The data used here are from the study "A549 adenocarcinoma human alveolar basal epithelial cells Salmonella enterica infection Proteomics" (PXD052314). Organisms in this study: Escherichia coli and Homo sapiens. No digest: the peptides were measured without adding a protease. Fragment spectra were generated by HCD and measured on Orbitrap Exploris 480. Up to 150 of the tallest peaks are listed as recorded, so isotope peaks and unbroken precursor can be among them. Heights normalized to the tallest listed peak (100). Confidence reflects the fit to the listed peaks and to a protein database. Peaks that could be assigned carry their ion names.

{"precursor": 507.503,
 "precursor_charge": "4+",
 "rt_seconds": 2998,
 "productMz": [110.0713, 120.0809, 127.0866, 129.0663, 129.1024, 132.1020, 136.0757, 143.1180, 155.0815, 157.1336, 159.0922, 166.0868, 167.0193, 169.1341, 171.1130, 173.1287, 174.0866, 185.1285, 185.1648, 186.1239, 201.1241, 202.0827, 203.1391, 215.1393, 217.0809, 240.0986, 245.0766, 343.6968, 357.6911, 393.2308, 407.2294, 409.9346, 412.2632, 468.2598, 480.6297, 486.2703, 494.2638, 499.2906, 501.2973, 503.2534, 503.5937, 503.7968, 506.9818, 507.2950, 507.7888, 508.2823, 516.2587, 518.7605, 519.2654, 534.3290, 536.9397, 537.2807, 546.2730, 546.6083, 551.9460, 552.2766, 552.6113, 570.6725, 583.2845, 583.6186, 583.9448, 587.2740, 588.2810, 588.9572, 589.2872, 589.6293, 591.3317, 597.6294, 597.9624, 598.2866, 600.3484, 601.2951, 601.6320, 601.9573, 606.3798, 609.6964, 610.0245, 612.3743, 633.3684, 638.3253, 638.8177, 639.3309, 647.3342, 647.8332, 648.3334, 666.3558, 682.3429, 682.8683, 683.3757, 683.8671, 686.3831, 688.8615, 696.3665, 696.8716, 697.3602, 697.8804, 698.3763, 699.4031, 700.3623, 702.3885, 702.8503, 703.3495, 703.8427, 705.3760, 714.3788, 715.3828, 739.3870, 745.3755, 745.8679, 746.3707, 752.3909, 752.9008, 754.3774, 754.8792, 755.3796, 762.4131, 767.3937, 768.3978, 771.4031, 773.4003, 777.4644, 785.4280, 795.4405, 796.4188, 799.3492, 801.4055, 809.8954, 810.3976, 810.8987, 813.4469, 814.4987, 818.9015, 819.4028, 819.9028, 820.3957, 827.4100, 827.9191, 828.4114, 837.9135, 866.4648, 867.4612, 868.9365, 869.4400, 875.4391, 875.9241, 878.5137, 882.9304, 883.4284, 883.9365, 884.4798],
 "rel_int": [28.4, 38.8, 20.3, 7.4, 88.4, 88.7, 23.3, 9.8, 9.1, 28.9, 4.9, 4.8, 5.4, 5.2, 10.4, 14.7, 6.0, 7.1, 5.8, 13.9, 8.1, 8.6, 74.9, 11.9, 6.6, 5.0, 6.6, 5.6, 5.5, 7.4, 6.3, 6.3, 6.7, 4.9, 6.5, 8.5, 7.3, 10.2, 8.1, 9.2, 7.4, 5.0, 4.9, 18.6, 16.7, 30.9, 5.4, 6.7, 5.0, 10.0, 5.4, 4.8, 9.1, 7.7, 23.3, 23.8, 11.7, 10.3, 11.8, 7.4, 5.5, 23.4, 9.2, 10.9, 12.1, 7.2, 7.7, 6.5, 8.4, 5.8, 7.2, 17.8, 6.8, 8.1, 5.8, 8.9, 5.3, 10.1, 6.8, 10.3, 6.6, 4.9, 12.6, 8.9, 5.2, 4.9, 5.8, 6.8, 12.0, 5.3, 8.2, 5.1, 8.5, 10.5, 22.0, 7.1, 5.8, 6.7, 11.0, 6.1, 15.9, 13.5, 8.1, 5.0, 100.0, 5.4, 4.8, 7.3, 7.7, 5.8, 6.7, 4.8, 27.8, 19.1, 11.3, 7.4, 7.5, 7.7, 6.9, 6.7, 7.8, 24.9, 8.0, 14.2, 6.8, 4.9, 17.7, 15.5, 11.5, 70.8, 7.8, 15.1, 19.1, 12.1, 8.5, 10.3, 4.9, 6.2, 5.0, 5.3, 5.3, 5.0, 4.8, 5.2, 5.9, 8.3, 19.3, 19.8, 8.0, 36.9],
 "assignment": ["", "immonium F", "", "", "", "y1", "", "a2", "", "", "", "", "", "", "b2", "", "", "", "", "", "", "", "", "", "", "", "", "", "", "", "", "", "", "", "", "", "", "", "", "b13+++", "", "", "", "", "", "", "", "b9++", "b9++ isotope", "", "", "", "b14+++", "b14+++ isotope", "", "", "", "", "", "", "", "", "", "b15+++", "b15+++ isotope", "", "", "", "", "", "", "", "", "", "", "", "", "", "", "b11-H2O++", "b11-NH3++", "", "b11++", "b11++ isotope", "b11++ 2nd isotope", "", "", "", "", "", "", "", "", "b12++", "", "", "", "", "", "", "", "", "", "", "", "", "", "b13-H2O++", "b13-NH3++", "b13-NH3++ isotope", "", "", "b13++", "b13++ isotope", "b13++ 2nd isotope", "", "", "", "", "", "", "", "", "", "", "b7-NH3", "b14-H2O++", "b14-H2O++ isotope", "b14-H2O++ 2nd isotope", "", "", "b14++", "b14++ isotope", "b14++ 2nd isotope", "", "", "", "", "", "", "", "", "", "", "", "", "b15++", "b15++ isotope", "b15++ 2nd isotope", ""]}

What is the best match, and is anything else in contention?
AVFRGRMSMKEVDEQML 0.99

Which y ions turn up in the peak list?
y1.

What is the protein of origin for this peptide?
Tubulin beta-4A chain (TUBB4A, P04350, Homo sapiens), residues 315 to 331; the same sequence is also encoded elsewhere (other genes: 2).

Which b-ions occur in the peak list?
b2, b9, b11, b12, b13, b14 and b15.

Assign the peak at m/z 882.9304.
What appears at m/z 882.9304 is b15++, namely the first 15 residues (AVFRGRMSMKEVDEQ), charge 2+.